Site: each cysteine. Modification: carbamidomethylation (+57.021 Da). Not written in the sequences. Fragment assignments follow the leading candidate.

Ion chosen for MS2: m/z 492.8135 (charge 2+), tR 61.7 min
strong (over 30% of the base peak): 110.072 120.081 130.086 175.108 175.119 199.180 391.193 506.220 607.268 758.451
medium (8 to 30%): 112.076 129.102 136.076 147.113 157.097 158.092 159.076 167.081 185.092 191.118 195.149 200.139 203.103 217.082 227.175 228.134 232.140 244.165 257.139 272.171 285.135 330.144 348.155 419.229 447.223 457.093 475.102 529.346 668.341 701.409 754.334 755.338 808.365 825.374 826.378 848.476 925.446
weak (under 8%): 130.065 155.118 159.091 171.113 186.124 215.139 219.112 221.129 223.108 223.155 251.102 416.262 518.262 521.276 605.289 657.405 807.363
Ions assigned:
y1-NH3 158.09
y1 175.12
a2 199.18
b2 227.18
y3 416.26
y4 529.35
y5 657.41
y6 758.45
Peptide matches:
1. LITQLIQR 0.90
PTMs: none | Formula: C44H81N13O12 | Calculated monoisotopic mass: 983.6128 Da | Matched intensity: 14% | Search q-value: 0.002 | Neutral mass: 983.612 Da | Order taken from the database: I6-Q7

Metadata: The biological source of the sample is Phaffia rhodozyma. Sample conditions: strain: CBS 6938; material: cells; time: 12 h culture; extract: K-ε-GG ubiquitin remnant peptide enrichment. Proteins were cut into peptides with trypsin. Spectra were recorded on Q Exactive HF-X using HCD fragmentation.